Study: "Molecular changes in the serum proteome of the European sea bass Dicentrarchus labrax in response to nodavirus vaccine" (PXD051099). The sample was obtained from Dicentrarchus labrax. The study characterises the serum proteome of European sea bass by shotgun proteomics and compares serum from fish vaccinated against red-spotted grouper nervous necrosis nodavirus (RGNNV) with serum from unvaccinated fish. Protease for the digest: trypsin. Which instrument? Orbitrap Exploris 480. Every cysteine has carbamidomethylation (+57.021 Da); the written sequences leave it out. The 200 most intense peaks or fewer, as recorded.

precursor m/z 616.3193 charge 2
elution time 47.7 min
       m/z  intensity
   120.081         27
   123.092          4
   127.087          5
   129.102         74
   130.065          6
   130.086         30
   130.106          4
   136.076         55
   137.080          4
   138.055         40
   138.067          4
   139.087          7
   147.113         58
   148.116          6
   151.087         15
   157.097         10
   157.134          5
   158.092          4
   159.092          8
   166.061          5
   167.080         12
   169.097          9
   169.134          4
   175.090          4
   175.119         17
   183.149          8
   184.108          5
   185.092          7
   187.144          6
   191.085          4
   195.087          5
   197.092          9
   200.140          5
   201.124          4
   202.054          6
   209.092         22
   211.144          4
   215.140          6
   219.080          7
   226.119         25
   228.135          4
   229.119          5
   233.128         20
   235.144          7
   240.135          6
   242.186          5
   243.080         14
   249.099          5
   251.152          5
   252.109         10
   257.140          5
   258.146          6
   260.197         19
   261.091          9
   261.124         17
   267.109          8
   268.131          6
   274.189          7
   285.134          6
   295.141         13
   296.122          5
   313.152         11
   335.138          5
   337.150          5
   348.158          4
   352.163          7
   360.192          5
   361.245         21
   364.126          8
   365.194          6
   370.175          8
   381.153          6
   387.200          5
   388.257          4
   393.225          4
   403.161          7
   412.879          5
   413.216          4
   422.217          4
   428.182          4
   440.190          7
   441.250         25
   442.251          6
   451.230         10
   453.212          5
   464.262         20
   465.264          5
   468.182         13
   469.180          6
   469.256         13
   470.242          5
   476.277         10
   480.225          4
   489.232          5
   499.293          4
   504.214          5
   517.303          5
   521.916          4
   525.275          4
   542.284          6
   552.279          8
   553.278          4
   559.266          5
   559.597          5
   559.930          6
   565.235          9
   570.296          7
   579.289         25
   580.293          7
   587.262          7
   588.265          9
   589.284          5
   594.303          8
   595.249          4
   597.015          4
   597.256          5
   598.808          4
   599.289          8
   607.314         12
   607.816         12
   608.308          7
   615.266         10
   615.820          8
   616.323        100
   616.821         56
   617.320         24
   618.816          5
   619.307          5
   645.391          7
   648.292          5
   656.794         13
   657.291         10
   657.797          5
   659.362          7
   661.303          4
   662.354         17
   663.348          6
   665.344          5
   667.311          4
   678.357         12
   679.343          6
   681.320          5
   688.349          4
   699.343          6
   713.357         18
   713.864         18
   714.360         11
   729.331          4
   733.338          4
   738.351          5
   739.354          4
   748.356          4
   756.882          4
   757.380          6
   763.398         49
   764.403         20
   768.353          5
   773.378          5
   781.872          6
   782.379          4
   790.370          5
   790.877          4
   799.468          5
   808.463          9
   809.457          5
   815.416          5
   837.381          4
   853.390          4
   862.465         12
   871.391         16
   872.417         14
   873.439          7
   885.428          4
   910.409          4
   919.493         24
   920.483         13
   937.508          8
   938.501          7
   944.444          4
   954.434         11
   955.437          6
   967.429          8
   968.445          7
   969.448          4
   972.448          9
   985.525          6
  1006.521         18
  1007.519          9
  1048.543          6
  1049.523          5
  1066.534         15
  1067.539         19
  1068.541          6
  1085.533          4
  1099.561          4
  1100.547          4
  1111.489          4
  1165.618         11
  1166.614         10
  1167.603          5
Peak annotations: y1-H2O = 129.10, y1-NH3 = 130.09, y1-H2O iso1 = 130.11, y1 = 147.11, y1 iso1 = 148.12, imm(W) = 159.09, b2-NH3 = 209.09, b2 = 226.12, int(GVT-H2O) = 240.14, y2-H2O = 242.19, int(GVT) = 258.15, y2 = 260.20, b3-H2O = 295.14, b3-NH3 = 296.12, b3 = 313.15, b4-H2O = 352.16, y3 = 361.25, b4 = 370.18, int(VTW) = 387.20, int(TWD) = 403.16, b5-H2O = 451.23, y4 = 476.28, y10^2 = 552.28, b6 = 570.30, prec-H2O^2 = 607.31, prec-NH3^2 = 607.82, prec^2 = 616.32, prec^2 iso1 = 616.82, prec^2 iso2 = 617.32, y5 = 662.35, b7-H2O = 738.35, b7-H2O iso1 = 739.35, y6 = 763.40, y6 iso1 = 764.40, b8-H2O = 853.39, y7 = 862.47, b8 = 871.39, y8 = 919.49, a9 = 944.44, b9-H2O = 954.43, b9-H2O iso1 = 955.44, b9 = 972.45, y9 = 1006.52, y9 iso1 = 1007.52, b10-H2O = 1067.54, b10-H2O iso1 = 1068.54, b10 = 1085.53
Top candidate: KN[Ammonia-loss]SGVTWDTLK
Certainty: moderate, 70%
Competing matches: something unlisted, very weak, 30%
Precursor neutral mass: 1230.624 Da